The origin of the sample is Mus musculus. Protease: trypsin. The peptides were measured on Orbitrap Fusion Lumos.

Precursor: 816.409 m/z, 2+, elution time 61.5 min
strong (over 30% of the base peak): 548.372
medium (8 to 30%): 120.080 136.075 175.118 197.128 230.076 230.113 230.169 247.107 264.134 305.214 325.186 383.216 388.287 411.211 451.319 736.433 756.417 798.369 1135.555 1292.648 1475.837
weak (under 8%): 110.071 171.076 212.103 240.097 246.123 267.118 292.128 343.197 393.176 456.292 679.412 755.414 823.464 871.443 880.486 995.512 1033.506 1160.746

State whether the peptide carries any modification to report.
Yes. To be listed: a TMTpro tag on K12.

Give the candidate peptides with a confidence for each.
LTQYMDGSGMPK[+304.2071] (99%)

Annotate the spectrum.
136.075 = imm. Y, 197.128 = b2-H2O, 212.103 = int(TQ-H2O), 230.113 = int(TQ), 264.134 = int(QY-CO), 292.128 = int(QY), 305.214 = tag ion, 325.186 = b3-H2O, 343.197 = b3, 393.176 = int(TQY), 451.319 = y1, 548.372 = y2, 679.412 = y3, 736.433 = y4, 823.464 = y5, 880.486 = y6, 995.512 = y7

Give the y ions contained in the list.
y1, y2, y3, y4, y5, y6 and y7.

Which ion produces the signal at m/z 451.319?
What appears at m/z 451.319 is y1, namely the last residue (K), charge 1+.